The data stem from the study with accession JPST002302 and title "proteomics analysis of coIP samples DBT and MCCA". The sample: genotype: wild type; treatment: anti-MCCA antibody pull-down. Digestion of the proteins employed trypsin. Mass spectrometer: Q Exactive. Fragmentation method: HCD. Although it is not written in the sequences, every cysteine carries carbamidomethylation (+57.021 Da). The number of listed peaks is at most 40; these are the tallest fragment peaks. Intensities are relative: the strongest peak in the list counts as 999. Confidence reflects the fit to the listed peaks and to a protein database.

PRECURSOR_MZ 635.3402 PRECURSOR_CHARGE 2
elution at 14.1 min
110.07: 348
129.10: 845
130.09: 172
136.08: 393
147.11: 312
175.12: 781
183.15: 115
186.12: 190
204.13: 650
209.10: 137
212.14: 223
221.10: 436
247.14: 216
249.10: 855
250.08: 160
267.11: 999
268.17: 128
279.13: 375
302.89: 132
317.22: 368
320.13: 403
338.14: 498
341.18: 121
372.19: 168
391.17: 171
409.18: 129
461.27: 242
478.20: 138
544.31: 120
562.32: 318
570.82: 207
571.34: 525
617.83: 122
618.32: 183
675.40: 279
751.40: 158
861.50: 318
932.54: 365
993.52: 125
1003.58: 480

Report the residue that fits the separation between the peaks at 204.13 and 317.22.
For a gap of 113.09, the match is leucine or isoleucine (L/I), with residue mass 113.08.

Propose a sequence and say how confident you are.
EHAASVLTGSLGK
P(correct): 0.99
Could also be: none in contention

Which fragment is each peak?
110.07: imm H | 129.10: y1-H2O | 130.09: y1-NH3 | 147.11: y1 | 186.12: y2-H2O | 204.13: y2 | 209.10: int. HA | 249.10: b2-H2O | 267.11: b2 | 317.22: y3 | 320.13: b3-H2O | 338.14: b3 | 391.17: b4-H2O | 409.18: b4 | 461.27: y5 | 478.20: b5-H2O | 544.31: y6-H2O | 562.32: y6 | 570.82: y12++ | 675.40: y7 | 861.50: y9 | 932.54: y10 | 1003.58: y11